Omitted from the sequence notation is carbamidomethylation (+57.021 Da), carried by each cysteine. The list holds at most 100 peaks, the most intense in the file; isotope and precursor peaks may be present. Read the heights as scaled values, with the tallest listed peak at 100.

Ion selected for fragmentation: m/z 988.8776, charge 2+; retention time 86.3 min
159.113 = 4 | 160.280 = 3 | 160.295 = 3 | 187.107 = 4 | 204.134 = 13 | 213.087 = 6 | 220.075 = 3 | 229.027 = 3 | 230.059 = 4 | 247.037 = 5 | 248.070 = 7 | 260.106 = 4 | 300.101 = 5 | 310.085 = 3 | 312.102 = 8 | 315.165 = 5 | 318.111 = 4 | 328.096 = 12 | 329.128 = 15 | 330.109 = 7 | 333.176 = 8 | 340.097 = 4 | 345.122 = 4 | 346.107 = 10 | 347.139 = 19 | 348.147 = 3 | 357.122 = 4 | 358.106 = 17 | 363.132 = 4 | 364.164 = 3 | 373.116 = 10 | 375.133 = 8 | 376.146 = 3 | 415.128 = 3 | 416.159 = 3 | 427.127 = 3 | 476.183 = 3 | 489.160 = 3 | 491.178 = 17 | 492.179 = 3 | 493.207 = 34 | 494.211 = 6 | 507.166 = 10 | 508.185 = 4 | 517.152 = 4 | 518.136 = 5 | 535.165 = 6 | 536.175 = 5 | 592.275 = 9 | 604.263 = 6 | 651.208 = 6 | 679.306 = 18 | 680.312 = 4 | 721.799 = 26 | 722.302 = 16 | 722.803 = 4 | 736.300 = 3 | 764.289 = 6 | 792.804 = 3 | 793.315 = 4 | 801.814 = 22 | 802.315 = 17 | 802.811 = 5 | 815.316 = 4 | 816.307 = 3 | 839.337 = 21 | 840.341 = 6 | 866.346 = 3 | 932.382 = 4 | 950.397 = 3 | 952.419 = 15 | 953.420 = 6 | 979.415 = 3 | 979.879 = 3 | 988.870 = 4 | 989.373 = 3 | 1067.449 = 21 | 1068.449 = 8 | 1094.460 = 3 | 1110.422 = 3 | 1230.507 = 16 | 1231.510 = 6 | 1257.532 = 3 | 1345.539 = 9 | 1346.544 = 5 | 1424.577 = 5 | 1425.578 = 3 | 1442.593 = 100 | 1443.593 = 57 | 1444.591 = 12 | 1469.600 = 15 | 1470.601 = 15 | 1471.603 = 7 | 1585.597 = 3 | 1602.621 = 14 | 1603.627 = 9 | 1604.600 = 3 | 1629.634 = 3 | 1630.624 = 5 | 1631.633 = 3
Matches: no confident match
Precursor neutral mass: 1975.741 Da

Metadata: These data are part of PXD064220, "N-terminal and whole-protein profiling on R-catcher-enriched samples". Taxonomy: Homo sapiens. Sample conditions: material: cell line lysate, R-catcher-enriched proteins; treatment: R-catcher pull-down (N-terminal arginylation binder); extract: whole-protein tryptic digest, high-pH RPLC fractionated; fraction: high-pH fraction 04. Enzymatic digestion was performed using trypsin. MS/MS on Q Exactive, fragmentation by HCD.